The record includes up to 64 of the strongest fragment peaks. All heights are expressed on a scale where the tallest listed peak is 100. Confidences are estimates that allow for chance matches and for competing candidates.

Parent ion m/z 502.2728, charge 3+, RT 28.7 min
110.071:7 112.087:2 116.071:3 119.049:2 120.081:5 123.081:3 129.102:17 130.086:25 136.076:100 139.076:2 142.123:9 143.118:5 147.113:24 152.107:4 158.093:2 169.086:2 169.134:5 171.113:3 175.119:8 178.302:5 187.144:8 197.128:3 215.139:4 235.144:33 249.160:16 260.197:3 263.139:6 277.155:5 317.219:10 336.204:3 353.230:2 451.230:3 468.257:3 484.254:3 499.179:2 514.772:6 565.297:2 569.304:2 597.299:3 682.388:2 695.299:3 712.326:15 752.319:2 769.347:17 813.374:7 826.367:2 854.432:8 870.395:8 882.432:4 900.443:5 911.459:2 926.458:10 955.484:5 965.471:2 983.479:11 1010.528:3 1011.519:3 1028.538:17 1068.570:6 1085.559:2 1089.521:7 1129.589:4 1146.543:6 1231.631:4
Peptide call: VYLTPVRDEN[Deamidated]GIK
Match probability: 0.95
Chemical formula: C67H109N17O22
Monoisotopic mass: 1503.7933 Da
Error: +2.2 ppm
Matched intensity: 65%
Backbone bonds with an ion: 6 of 12
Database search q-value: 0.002
Order not fixed by the main ion series: V1-Y2, P5-N10
Fragment matches: R-NH3 immonium at 112.087, y1-H2O at 129.102, y1-NH3 at 130.086, Y immonium at 136.076, internal GI-CO at 143.118, y1 at 147.113, internal PV-CO at 169.134, internal GI at 171.113, internal LT-CO at 187.144, internal PV at 197.128, internal LT at 215.139, a2 at 235.144, internal YL-CO at 249.160, y2 at 260.197, b2 at 263.139, internal YL at 277.155, y3 at 317.219, internal PVR at 353.230, internal PVRD at 468.257, y9 2+ at 514.772, y10 2+ at 565.297, internal PVRDE at 597.299, internal PVRDEN[Deamidated] at 712.326, y9-H2O at 1010.528, y9-NH3 at 1011.519, y9 at 1028.538, y10 at 1129.589

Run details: Source organism: Scylla paramamosain. The digesting enzyme was trypsin. Mass spectrometer: Orbitrap Fusion Lumos. Fragmentation method: HCD.